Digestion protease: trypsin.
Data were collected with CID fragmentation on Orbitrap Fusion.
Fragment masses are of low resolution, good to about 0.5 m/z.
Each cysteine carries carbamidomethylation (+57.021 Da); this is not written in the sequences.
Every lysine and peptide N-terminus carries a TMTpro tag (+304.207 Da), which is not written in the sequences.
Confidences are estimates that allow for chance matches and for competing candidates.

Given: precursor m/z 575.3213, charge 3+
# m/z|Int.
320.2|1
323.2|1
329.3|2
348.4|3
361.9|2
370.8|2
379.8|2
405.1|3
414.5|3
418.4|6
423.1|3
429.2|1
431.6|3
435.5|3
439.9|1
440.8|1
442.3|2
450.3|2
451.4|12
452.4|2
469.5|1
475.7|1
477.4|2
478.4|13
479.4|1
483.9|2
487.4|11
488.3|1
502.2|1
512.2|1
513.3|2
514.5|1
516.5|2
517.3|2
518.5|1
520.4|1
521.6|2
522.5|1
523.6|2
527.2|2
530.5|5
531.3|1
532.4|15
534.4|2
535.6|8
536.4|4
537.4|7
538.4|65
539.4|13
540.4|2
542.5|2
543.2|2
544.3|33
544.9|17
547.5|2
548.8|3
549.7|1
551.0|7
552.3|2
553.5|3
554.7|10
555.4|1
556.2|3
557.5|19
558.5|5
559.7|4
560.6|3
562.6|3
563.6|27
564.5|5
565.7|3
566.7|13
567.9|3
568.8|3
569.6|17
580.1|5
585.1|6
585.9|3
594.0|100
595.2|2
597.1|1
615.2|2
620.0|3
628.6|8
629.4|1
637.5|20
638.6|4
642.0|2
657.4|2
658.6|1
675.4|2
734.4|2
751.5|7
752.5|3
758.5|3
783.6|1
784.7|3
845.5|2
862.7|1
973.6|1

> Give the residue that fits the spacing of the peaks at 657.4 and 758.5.
The gap comes to 101.1. The residue that fits is threonine (T), residue mass 101.0.

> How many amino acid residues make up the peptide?
10 residues.

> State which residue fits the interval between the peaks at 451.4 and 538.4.
Gap 87.0: serine (S), residue mass 87.0.

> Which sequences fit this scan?
HNTTSQNVSK
Certainty: 0.99

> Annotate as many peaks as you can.
451.4	y1
538.4	y2
751.5	y4
534.4	y7²⁺
442.3	b1
657.4	b3
758.5	b4
487.4	b6²⁺
544.3	b7²⁺
594.0	b8²⁺
478.4	b6-H2O²⁺
637.5	y3 or b9²⁺
569.6	p-H2O³⁺
452.4	y1+i
539.4	y2+i
658.6	b3+i
752.5	y4+i

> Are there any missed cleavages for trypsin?
No, none.

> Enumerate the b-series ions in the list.
b1, b3, b4, b6, b7 and b8.